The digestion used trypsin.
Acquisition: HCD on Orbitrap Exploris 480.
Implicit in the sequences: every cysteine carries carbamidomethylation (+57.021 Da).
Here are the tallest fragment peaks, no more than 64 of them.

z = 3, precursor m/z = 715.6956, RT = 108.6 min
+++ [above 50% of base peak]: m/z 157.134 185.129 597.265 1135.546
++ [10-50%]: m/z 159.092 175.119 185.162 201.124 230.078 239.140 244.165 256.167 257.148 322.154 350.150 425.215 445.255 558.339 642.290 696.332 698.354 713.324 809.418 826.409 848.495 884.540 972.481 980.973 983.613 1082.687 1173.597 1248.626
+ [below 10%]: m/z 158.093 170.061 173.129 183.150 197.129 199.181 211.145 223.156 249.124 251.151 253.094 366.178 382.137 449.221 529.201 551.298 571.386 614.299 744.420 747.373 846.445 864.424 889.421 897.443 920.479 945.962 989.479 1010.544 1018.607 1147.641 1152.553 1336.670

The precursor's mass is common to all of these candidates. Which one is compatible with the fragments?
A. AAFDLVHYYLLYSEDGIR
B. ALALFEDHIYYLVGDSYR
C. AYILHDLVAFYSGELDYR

Answer: B
The matched b and y ions number 2 for A, 14 for B and 1 for C.

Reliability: very high
Assigned peaks:
a_2 157.13
y_1-17 158.09
y_1 175.12
b_2 185.13
int. HI-28 223.16
int. HI 251.15
int. DH 253.09
b_3 256.17
int. DHI 366.18
int. EDH 382.14
y_3 425.22
y_5 597.27
y_6 696.33
y_7 809.42
b_8 897.44
y_8 972.48
y_16^2 980.97
y_9 1135.55
b_10 1173.60
y_10 1248.63
b_11 1336.67